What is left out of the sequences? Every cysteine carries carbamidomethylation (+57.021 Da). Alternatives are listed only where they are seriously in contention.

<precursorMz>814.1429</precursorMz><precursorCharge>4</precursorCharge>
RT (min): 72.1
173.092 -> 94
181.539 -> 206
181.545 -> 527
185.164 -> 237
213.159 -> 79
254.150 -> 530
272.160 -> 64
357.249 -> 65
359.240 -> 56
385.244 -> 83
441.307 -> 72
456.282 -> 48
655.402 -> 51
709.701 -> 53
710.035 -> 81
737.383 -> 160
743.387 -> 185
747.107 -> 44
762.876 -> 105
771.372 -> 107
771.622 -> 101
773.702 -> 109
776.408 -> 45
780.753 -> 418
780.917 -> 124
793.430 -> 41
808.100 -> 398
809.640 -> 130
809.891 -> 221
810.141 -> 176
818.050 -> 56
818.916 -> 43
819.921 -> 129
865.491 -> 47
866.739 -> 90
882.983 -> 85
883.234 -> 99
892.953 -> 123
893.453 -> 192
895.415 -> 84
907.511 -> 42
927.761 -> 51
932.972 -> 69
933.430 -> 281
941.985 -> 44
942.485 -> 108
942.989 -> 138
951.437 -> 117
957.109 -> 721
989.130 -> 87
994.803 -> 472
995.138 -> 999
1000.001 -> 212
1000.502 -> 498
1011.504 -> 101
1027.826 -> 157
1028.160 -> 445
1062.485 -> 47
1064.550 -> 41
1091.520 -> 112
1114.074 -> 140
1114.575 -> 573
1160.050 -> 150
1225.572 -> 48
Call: ATVIANSFMHCGTTSDQFLRDNLEWLAR - fairly confident
Mods: only the fixed ones; Elemental formula: C141H217N41O44S2; Source protein: 26S proteasome non-ATPase regulatory subunit 1 (PSMD1, Q99460); Residues: 368-395; Measured neutral mass: 3252.542 Da; Peptide ends: one end was not made by the enzyme
Annotated peaks:
173.092 -> 94 [b2]
181.539 -> 206 [none]
181.545 -> 527 [none]
185.164 -> 237 [none]
213.159 -> 79 [none]
254.150 -> 530 [b3-H2O]
272.160 -> 64 [b3]
357.249 -> 65 [a4]
359.240 -> 56 [y3]
385.244 -> 83 [b4]
441.307 -> 72 [none]
456.282 -> 48 [b5]
655.402 -> 51 [none]
709.701 -> 53 [none]
710.035 -> 81 [none]
737.383 -> 160 [none]
743.387 -> 185 [none]
747.107 -> 44 [none]
762.876 -> 105 [none]
771.372 -> 107 [none]
771.622 -> 101 [none]
773.702 -> 109 [y19(3+)]
776.408 -> 45 [none]
780.753 -> 418 [none]
780.917 -> 124 [y12(2+)]
793.430 -> 41 [none]
808.100 -> 398 [none]
809.640 -> 130 [precursor-H2O(4+)]
809.891 -> 221 [precursor-NH3(4+)]
810.141 -> 176 [precursor-NH3(4+) M+1]
818.050 -> 56 [none]
818.916 -> 43 [none]
819.921 -> 129 [none]
865.491 -> 47 [none]
866.739 -> 90 [none]
882.983 -> 85 [none]
883.234 -> 99 [none]
892.953 -> 123 [none]
893.453 -> 192 [none]
895.415 -> 84 [y22(3+)]
907.511 -> 42 [none]
927.761 -> 51 [none]
932.972 -> 69 [none]
933.430 -> 281 [y23(3+)]
941.985 -> 44 [none]
942.485 -> 108 [none]
942.989 -> 138 [none]
951.437 -> 117 [none]
957.109 -> 721 [y24(3+)]
989.130 -> 87 [none]
994.803 -> 472 [y25(3+)]
995.138 -> 999 [y25(3+) M+1]
1000.001 -> 212 [none]
1000.502 -> 498 [none]
1011.504 -> 101 [y17(2+)]
1027.826 -> 157 [y26(3+)]
1028.160 -> 445 [y26(3+) M+1]
1062.485 -> 47 [none]
1064.550 -> 41 [none]
1091.520 -> 112 [y18(2+)]
1114.074 -> 140 [none]
1114.575 -> 573 [none]
1160.050 -> 150 [y19(2+)]
1225.572 -> 48 [y20(2+)]

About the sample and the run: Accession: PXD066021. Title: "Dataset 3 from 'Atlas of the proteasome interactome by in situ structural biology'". Species of origin: Homo sapiens. Sample conditions: strain: HCT116; material: cells; genotype: RPN11 biotin-TEV tagged knock-in; treatment: in situ SDA UV crosslinking. The protein sample was treated with trypsin for digestion. The experiment used Orbitrap Eclipse as its mass spectrometer.